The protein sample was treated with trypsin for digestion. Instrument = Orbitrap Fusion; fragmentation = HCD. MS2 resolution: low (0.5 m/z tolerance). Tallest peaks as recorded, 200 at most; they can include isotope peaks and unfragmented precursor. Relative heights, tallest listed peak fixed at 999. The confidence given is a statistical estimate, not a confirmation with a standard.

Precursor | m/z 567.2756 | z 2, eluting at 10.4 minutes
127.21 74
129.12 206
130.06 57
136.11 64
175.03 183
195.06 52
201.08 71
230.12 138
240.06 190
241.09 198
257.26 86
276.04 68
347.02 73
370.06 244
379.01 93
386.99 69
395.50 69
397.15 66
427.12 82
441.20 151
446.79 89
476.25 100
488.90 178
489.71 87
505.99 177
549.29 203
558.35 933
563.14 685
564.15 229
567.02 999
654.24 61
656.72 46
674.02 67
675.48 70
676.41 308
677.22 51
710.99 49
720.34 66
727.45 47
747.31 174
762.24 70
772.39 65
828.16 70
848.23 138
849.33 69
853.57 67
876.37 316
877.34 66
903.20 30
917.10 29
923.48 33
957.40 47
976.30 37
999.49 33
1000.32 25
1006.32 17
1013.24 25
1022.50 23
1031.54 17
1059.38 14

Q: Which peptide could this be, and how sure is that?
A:
- QEEAISEATR	high

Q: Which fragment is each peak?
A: 558.35 is p-H2O++, 563.14 is y5, 876.37 is y8, 676.41 is y6, 370.06 is b3-NH3, 564.15 is y5 isotope, 241.09 is b2-NH3, 240.06 is b2-H2O, 175.03 is y1, 747.31 is y7, 441.20 is b4-NH3, 230.12 is a2, 476.25 is y4, 347.02 is y3, 386.99 is b3, 276.04 is y2, 877.34 is y8 isotope, 677.22 is y6 isotope

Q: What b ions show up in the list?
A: b3.

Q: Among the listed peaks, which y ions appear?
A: y1, y2, y3, y4, y5, y6, y7 and y8.

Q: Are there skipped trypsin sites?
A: It has none.

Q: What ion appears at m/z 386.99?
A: m/z 386.99: b3, the first 3 residues (QEE), charge 1+.